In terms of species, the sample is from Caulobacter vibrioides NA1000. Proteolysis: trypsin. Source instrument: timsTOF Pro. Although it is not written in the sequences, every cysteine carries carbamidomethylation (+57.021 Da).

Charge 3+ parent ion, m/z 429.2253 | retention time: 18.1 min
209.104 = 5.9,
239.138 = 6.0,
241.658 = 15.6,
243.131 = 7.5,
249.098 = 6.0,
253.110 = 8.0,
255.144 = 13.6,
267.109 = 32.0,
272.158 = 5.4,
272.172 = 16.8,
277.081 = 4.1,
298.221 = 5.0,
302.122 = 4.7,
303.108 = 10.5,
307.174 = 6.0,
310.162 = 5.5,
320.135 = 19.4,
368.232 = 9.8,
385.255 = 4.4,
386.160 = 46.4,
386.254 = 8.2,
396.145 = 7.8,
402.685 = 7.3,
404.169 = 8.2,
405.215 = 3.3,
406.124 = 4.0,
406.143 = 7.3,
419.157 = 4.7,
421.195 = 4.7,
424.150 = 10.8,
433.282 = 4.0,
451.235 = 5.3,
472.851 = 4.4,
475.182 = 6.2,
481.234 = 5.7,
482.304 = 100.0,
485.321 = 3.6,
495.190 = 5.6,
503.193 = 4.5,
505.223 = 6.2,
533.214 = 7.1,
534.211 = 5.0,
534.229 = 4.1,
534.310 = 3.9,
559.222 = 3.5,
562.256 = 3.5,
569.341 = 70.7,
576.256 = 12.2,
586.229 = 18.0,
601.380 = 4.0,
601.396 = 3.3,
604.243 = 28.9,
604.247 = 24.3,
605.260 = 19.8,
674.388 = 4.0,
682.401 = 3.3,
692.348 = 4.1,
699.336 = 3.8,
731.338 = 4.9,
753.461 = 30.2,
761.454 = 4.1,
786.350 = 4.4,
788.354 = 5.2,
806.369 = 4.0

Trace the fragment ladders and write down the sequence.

The 3+ precursor ion, m/z 429.2253, has neutral mass 1284.654 Da.

Start at 19.018 (water plus a proton) and follow the y series from the C-terminus:
y2 272.172: +253.154 = a gap that may be P + R (this step gives no order)
y3 385.255: +113.083 = L/I
y4 482.304: +97.049 = P
y5 569.341: +87.037 = S
y7 753.461: +184.120 = a gap that may be A + L/I (this step gives no order)
Whole peptide (MH+) minus the last y ion: 532.20 = a stretch that the mass alone does not identify

In the b series, reading runs from the N-terminus and begins at a proton (1.007):
b2 267.109: +266.102 = a gap that may be E + H (this step gives no order)
b3 404.169: +137.060 = H
b4 533.214: +129.045 = E
b5 604.247: +71.033 = A

Joining the ladders at b 604.247 and y 569.341: 113.08 = L/I

Combined: {266.102}HEALSPL{253.154}. These steps give only the mass of each gap. Mass does not tell L from I, so L stands for either.

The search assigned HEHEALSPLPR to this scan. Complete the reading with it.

HE weighs 266.102, for the gap of 266.102.
PR weighs 253.154, for the gap of 253.154.
The peptide's calculated mass is 1284.657 Da.

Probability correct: 0.99
Peak assignments: 241.66 (y4++), 249.10 (b2-H2O), 255.14 (y2-NH3), 267.11 (b2), 272.16 (internal ALS), 272.17 (y2), 368.23 (y3-NH3), 385.26 (y3), 386.16 (b3-H2O), 402.69 (b7++), 404.17 (b3), 482.30 (y4), 533.21 (b4), 569.34 (y5), 576.26 (a5), 586.23 (b5-H2O), 604.25 (b5), 753.46 (y7), 786.35 (b7-H2O)